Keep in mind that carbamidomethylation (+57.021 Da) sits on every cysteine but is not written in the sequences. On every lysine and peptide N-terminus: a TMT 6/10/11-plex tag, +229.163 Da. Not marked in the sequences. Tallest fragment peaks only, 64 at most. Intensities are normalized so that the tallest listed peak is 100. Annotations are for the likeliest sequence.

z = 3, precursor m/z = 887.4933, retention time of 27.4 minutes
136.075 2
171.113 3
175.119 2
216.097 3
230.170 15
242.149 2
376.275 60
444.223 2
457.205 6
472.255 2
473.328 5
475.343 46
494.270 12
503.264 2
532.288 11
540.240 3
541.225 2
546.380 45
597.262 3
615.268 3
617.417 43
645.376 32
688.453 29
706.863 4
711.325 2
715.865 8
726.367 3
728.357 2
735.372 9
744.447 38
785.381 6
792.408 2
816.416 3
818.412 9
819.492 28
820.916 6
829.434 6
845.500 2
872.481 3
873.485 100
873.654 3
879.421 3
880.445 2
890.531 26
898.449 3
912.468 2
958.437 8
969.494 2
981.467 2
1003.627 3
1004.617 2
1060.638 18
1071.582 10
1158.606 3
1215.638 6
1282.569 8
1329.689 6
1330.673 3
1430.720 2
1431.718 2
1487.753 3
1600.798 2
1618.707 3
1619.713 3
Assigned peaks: 171.113 = GI internal, 216.097 = NT internal, 230.170 = intact tag, 242.149 = GLA internal, 376.275 = y1, 457.205 = PTSGN internal, 475.343 = y2, 532.288 = b4, 546.380 = y3, 617.417 = y4, 645.376 = b5, 688.453 = y5, 744.447 = b6, 819.492 = y6, 873.485 = b7, 890.531 = y7, 1060.638 = y9, 1071.582 = b9, 1158.606 = b10, 1215.638 = b11, 1329.689 = b12, 1430.720 = b13, 1431.718 = b13 13C, 1487.753 = b14
Suggested sequence: SGGTIVEPTSGNTGIGLAMAAAVK [99%]
Mods: only the fixed ones | Calculated monoisotopic mass: 2659.4620 Da | Precursor mass error: -1.5 ppm | Matched intensity: 78% | Neutral mass: 2659.458 Da | Order not fixed by the main ion series: S1-T4, P8-T9, G16-L17
Further peaks fit a co-eluting peptide: GESLSDYWDYVGR [z=2] - 175.119 = y1, 494.270 = y4, 503.264 = b3, 818.412 = b6, 958.437 = y7, 981.467 = b7, 1282.569 = b9

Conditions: Sample source (organism): Qipengyuania flava. Conditions of this sample: strain: 21-3; genome: CP032228; material: cells; genotype: wild type; medium: 2216E marine broth in artificial seawater. The protease used was trypsin. Data were collected with HCD fragmentation on Q Exactive Plus.